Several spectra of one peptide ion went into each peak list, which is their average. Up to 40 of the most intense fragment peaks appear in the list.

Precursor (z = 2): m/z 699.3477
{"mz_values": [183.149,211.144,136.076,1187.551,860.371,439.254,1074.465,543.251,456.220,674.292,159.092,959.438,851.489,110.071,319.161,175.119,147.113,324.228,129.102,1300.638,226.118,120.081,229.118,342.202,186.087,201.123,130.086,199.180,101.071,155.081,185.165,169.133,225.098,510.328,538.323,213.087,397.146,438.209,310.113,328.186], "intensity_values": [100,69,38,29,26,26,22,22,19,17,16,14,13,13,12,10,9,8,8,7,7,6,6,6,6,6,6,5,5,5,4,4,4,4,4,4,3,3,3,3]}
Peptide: PLLDVWMSHGDK - firm
Mods: none
Formula: C63H96N16O18S
Theoretical neutral mass: 1396.6809 Da
Cleavages seen: 10 of 11
Protein's organism: Escherichia coli
Explained peaks:
- H immonium, 110.07
- y1-H2O, 129.10
- y1-NH3, 130.09
- y1, 147.11
- W immonium, 159.09
- a2, 183.15
- internal-LD-CO, 201.12
- b2, 211.14
- internal-SH, 225.10
- internal-LD, 229.12
- internal-HGD, 310.11
- y3, 319.16
- b3, 324.23
- internal-LDV, 328.19
- internal-LLD, 342.20
- internal-SHGD, 397.15
- y4-H2O, 438.21
- b4, 439.25
- y4, 456.22
- a5, 510.33
- b5, 538.32
- y5, 543.25
- y6, 674.29
- y7, 860.37
- y8, 959.44
- y9, 1074.47
- y10, 1187.55
- y11, 1300.64

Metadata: The biological source of the sample is Escherichia coli. How were the ions fragmented? By HCD.